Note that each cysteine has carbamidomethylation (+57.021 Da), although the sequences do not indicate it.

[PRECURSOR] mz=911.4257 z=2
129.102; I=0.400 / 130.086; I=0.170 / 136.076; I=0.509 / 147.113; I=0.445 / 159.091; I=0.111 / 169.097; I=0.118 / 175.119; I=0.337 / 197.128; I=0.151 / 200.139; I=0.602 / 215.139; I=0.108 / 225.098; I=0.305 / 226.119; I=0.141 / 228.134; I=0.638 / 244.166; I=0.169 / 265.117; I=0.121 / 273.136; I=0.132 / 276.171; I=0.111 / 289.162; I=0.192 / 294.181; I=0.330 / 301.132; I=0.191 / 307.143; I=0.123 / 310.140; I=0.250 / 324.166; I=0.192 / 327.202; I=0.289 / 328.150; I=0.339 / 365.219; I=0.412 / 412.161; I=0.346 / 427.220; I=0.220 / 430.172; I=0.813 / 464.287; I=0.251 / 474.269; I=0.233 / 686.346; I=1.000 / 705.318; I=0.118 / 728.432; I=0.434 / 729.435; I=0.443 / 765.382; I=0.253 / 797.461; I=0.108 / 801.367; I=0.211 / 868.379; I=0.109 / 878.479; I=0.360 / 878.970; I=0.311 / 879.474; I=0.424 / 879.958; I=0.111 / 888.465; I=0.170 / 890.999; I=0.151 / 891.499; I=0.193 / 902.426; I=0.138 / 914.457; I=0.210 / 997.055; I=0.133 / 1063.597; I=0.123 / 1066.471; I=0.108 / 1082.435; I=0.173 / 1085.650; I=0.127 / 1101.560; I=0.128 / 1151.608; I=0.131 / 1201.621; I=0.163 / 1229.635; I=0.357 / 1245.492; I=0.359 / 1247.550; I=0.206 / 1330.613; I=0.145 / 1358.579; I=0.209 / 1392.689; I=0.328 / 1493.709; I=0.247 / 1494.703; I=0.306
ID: EYHYGNNFGYIVAFK
ID confidence: 90%
Modifications: none; Calculated mass: 1820.8522 Da; Matched intensity: 35%; Bonds covered: 10 of 14; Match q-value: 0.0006; Protein: Contactin-1 (Cntn1, P12960); Species: Mus musculus; Measured neutral mass: 1820.837 Da; Residues the ladder does not order: E1-Y2, G5-F8
What each peak is: {"147.11": "y1", "294.18": "y2", "365.22": "y3", "464.29": "y4", "797.46": "y7", "1229.64": "y11", "1392.69": "y12", "765.38": "y13(2+)", "430.17": "b3", "1082.44": "b9", "1245.49": "b10", "1358.58": "b11", "129.10": "y1-H2O", "130.09": "y1-NH3", "276.17": "y2-H2O", "412.16": "b3-H2O", "265.12": "a2", "902.43": "prec-H2O(2+)", "136.08": "imm. Y"}

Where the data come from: The origin of the sample is Mus musculus. Experimental condition: genotype: wild type. The enzyme used for digestion was trypsin. These are HCD spectra acquired on Q Exactive Plus.